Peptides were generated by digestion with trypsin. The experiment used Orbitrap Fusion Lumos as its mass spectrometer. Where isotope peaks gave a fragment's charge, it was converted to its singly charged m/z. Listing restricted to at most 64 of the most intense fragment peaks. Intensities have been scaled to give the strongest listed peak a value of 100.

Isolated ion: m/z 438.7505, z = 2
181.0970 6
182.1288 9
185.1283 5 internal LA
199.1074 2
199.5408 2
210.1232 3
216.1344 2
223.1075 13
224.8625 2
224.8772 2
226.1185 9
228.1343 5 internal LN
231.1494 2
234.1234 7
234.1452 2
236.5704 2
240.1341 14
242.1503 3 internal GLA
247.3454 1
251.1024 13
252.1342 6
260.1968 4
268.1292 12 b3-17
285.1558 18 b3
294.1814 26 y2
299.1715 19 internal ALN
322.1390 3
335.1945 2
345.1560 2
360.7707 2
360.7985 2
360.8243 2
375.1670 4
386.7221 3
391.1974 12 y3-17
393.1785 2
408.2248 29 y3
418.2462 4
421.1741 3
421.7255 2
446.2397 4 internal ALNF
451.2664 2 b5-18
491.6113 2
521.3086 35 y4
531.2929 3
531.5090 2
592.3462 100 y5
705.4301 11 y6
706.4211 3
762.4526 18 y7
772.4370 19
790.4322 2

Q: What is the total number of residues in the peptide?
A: Peptide length = 8 residues.

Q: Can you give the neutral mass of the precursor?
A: The value is 875.486 Da, the product of (m/z − 1.00728) and 2.

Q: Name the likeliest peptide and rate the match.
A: NGLALNFK [very strong]

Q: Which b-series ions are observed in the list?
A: b3.

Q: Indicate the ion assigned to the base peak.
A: mz=592.3462; ion=y5; description=the last 5 residues (ALNFK), charge 1+